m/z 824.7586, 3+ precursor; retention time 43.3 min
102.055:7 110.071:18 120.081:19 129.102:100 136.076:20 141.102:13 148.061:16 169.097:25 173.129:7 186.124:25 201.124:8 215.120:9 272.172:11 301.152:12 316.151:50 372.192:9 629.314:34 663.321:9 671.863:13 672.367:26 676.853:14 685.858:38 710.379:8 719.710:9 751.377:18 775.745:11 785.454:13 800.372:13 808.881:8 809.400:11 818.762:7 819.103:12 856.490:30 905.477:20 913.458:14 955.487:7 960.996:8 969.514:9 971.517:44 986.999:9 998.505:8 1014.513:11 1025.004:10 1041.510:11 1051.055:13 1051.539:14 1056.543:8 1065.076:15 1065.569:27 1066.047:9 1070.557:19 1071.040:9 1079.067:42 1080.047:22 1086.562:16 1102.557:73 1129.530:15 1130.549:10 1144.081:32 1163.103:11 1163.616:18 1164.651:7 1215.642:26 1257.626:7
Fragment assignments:
immonium E 102.055
immonium H 110.071
immonium Y 136.076
y1 148.061
b2-NH3 169.097
internal-SL-CO 173.129
b2 186.124
internal-SL 201.124
b3 301.152
y3 316.151
b4 372.192
b11 2+ 629.314
b6 663.321
y6 672.367
b12-H2O 2+ 676.853
b12 2+ 685.858
b13 2+ 751.377
y7 785.454
b7 800.372
b14 2+ 808.881
precursor-H2O 3+ 818.762
precursor-H2O 3+ 13C 819.103
y8 856.490
y16 2+ 905.477
b8 913.458
y17-NH3 2+ 960.996
y17 2+ 969.514
y9 971.517
b9 1014.513
y18 2+ 1051.055
b19-NH3 2+ 1070.557
b19 2+ 1079.067
y19 2+ 1086.562
y10 1102.557
b10 1129.530
y20 2+ 1144.081
b21 2+ 1163.103
y11 1215.642
b11 1257.626
Call: GKDAYQHLTDKIMDAIRSLPAE (very high)
Modified residues: none
Elemental formula: C107H174N30O35S
Precursor mass error: +2.5 ppm
Matched intensity: 67%
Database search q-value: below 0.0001
Protein: Phospholipid/glycerol acyltransferase (Amuc_0595, B2UPF5)
Location: 182-203
Precursor neutral mass: 2471.254 Da

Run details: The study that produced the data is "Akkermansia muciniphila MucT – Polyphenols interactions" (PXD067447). The origin of the sample is Akkermansia muciniphila ATCC BAA-835. Conditions of this sample: strain: MucT (ATCC BAA-835); material: cells; medium: basal medium; treatment: vehicle control; time: 12 h. Enzymatic digestion was performed using trypsin. Instrument: Orbitrap Exploris 480, HCD.